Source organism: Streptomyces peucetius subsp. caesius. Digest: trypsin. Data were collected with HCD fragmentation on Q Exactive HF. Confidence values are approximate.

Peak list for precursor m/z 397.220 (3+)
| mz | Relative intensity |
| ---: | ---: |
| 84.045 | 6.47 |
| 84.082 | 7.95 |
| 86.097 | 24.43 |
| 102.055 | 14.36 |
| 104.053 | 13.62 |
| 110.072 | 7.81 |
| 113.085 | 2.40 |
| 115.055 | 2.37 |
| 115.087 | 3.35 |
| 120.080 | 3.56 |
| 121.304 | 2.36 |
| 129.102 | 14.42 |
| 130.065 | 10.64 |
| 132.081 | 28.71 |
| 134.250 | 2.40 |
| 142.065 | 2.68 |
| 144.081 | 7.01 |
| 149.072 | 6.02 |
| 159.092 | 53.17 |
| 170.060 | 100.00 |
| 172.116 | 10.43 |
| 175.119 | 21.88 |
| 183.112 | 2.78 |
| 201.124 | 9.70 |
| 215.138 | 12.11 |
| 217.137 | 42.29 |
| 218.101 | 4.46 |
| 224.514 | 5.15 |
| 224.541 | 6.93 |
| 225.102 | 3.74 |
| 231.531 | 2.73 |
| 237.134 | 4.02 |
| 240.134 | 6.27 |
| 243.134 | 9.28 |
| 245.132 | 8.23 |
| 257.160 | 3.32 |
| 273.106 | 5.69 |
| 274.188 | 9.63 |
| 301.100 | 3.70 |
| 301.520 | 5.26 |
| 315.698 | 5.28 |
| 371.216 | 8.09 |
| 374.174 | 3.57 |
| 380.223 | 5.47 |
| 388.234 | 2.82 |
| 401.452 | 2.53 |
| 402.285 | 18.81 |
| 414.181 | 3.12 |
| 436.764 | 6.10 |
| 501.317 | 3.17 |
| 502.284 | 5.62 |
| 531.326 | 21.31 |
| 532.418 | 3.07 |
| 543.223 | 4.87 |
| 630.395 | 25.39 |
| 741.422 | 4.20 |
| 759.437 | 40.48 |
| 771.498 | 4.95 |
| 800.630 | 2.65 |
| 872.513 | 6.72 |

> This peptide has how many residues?
It has 9 residues.

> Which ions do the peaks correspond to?
84.045 [Imm-E-18], 84.082 [Imm-K-17], 86.097 [Imm-L/I], 102.055 [Imm-E], 104.053 [Imm-M], 159.092 [Imm-W], 175.119 [y1], 215.138 [internal LE-28], 217.137 [internal ML-28], 243.134 [internal LE], 245.132 [internal ML], 257.160 [y2-17], 274.188 [y2], 315.698 [y5^2], 371.216 [y6-18^2], 374.174 [internal MLE], 380.223 [y6^2], 402.285 [y3], 436.764 [y7^2], 502.284 [y8^2], 531.326 [y4], 630.395 [y5], 741.422 [y6-18], 759.437 [y6], 872.513 [y7]

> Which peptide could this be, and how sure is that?
WMLEVEKVR
How sure: 99%